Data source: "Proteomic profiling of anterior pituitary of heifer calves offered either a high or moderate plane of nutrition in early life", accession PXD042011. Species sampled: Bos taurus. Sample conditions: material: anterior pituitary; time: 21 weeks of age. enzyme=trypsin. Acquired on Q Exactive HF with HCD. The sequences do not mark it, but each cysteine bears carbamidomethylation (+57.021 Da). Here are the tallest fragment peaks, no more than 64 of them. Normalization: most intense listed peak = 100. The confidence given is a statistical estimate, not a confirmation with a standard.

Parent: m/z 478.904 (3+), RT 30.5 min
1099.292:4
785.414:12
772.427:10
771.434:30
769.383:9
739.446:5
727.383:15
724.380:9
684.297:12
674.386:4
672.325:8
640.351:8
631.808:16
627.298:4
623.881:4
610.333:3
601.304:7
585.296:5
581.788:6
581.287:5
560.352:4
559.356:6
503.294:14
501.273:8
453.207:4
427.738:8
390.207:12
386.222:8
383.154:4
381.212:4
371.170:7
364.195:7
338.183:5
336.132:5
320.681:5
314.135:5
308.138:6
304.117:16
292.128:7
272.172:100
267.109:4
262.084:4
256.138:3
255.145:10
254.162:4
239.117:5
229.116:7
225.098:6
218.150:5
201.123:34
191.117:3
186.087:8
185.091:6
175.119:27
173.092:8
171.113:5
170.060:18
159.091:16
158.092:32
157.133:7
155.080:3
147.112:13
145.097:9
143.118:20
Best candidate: ATTCFPRPMTPR (confident, 99%)
Modified residues: only the fixed ones
Molecular formula: C61H99N19O17S2
Explained intensity: 36%
Cleavages seen: 7 of 11
Source protein: Nuclear mitotic apparatus protein 1 (NUMA1, A0ABI0P0E9)
Residues: 2004-2015
Species: Bos taurus
Neutral mass: 1433.690 Da
Order not fixed by the main ion series: A1-T2, P6-R7, P8-T10
Peak assignments: {"272.17": "y2", "158.09": "y1-NH3", "175.12": "y1", "631.81": "y10++", "255.15": "y2-NH3", "145.10": "a2", "427.74": "y7++", "501.27": "y8++", "173.09": "b2", "601.30": "y5", "581.79": "y9++ isotope", "581.29": "y9++", "254.16": "y2-H2O", "155.08": "b2-H2O"}